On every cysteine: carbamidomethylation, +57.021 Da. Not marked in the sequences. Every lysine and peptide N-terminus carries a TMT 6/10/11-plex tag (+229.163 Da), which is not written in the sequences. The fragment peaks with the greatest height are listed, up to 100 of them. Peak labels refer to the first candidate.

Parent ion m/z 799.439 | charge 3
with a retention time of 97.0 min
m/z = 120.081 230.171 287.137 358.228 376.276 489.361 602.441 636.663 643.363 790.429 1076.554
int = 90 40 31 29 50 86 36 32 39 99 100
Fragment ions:
376.276 y1+ +K
489.361 y2+ +L
602.441 y3+ +I
358.228 b1+ +Q
643.363 b4+ +PTS
790.429 b5+ +F
1076.554 b8+ +TGQ
287.137 TGQ internal
120.081 immonium F
230.171 whole tag
Call: QPTSFTGQFVIDEDILK
Match confidence: high, 90%
Also possible: n/a
Modified residues: only the fixed ones
Formula: C104[13C]8H176N22[15N]2O33
Theoretical neutral mass: 2395.3041 Da
Backbone bonds with an ion: 7 of 16
Protein's organism: Danio rerio
Precursor neutral mass: 2395.295 Da

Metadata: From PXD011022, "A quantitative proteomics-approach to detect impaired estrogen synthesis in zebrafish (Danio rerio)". The biological material was derived from Danio rerio. Experimental condition: material: liver; time: 21 days exposure. Proteins were cut into peptides with trypsin. Measured on Q Exactive.